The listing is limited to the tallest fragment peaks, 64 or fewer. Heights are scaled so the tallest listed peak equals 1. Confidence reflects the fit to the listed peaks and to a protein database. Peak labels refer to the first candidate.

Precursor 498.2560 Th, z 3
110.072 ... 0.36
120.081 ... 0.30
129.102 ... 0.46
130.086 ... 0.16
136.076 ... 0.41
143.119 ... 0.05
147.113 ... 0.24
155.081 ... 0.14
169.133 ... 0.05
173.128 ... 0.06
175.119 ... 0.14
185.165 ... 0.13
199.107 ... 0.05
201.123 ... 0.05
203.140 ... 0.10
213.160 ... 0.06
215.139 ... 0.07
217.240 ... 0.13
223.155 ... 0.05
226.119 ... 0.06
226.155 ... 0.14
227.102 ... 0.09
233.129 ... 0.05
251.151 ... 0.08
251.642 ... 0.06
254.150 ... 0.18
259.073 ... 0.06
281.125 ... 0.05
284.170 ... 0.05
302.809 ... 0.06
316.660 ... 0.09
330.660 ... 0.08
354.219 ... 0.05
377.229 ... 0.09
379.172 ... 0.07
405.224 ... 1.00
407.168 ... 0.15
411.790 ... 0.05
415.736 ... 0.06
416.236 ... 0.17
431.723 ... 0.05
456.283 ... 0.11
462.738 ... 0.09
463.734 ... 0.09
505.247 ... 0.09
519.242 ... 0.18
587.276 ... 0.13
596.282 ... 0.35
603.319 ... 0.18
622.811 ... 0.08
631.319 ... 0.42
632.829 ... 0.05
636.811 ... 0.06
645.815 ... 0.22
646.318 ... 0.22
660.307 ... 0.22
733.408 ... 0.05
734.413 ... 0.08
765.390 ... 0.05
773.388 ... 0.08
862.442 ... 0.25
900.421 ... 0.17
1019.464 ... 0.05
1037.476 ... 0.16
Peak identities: {"Imm-H": 110.07, "Imm-F": 120.08, "int(PG)": 155.08, "int(VL-CO)": 185.17, "int(PE-CO)": 199.11, "y2": 203.14, "int(VL)": 213.16, "int(PE)": 227.10, "b4(2+)": 251.64, "int(PGV)": 254.15, "a3": 377.23, "b3": 405.22, "int(PGDH)": 407.17, "y9(2+)": 431.72, "y5": 456.28, "b9(2+)": 519.24, "b11-H2O(2+)": 587.28, "b11(2+)": 596.28, "b5": 631.32, "b12-H2O(2+)": 636.81, "b12(2+)": 645.82, "b12(2+) isotope": 646.32, "y8": 765.39, "y9": 862.44, "b8": 900.42, "b9-H2O": 1019.46, "b9": 1037.48}
Call: RTFPEPGDHPGVLA
Confidence: 0.99
Close rivals: n/a
Modifications: none | Calculated mass: 1491.7470 Da | Matched intensity: 56% | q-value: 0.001 | Taxon: Mus musculus | Peptide ends: one end was not made by the enzyme | Residues whose order the peaks leave open: R1-F3, G7-D8, P10-G11, L13-A14

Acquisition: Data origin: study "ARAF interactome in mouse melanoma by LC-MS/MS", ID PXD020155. The sample derives from Mus musculus. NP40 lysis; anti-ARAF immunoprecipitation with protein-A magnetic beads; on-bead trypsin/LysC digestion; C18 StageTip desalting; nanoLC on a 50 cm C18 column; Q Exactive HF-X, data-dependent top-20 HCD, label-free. Recorded for this sample: strain: NRAS-mutated mouse melanoma cells; material: cultured melanoma cells; medium: HAM F-12 with 10% fetal bovine serum; extract: anti-ARAF immunoprecipitation, on-bead tryptic digest. Digested with trypsin. Fragmentation: HCD; instrument: Q Exactive HF-X.